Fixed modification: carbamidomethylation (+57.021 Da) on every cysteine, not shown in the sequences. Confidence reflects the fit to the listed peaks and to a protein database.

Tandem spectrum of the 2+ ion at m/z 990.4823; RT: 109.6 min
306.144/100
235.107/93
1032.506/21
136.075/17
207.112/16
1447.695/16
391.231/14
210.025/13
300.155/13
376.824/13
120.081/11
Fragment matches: y9 = 1032.506 | b2 = 235.107 | b3 = 306.144 | a2 = 207.112 | internal-AID = 300.155 | imm(Y) = 136.075
Possible peptides:
1. YAAIDPSMVSAEELEVQK, 60%
Measured neutral mass: 1978.950 Da

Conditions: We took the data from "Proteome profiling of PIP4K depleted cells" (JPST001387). Sample origin: Homo sapiens. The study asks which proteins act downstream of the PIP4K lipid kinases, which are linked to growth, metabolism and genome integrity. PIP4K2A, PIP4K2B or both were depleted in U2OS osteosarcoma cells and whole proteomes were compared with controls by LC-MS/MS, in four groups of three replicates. Digested with trypsin. The mass spectrometer used for acquisition was Q Exactive.